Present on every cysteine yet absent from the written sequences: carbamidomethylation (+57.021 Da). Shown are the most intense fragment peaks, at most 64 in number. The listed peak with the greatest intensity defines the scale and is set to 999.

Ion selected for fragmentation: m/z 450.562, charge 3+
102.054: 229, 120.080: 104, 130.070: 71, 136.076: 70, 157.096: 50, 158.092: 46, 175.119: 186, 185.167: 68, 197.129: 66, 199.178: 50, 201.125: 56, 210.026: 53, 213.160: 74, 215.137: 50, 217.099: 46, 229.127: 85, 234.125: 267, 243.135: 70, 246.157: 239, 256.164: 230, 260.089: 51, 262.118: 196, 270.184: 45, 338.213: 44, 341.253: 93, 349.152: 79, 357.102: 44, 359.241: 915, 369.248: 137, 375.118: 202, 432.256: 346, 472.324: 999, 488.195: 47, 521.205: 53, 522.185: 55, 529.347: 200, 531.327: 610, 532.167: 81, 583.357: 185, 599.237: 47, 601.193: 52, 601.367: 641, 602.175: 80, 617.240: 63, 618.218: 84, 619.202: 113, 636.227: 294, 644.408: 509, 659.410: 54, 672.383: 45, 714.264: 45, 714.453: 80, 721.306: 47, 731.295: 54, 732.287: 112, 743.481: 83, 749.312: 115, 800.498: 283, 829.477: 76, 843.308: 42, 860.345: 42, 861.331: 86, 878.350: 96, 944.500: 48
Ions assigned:
- 175.119: y1
- 246.157: y2
- 359.241: y3
- 472.324: y4
- 601.367: y5
- 714.453: y6
- 829.477: y7
- 944.500: y8
- 262.118: b2
- 349.152: b3
- 521.205: b5
- 636.227: b6
- 749.312: b7
- 878.350: b8
- 158.092: y1-NH3
- 229.127: y2-NH3
- 583.357: y5-H2O
- 618.218: b6-H2O
- 619.202: b6-NH3
- 731.295: b7-H2O
- 732.287: b7-NH3
- 860.345: b8-H2O
- 861.331: b8-NH3
- 234.125: a2
- 243.135: int LE
- 260.089: int SGD
- 375.118: int SGDD
- 102.054: Imm-E
- 120.080: Imm-F
Peptide call: NFSGDDLEIIAR
P(correct): 99%
Other contenders: -
Molecular formula: C58H92N16O21; Monoisotopic mass: 1348.6623 Da; Share of listed intensity explained: 59%; Bond coverage: 10 of 11; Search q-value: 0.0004; Observed mass: 1348.664 Da; Order taken from the database: N1-F2

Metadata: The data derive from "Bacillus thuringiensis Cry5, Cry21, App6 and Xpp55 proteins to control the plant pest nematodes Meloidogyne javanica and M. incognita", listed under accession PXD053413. The biological material was derived from Bacillus thuringiensis. Protein (10 µg) reduced with DTT, alkylated with iodoacetamide, trypsin digested; nanoLC on C18 (7–40% acetonitrile, 20 min) with data-dependent acquisition on a TripleTOF 6600plus. Enzyme used for proteolysis: trypsin. These spectra were measured on TripleTOF 6600.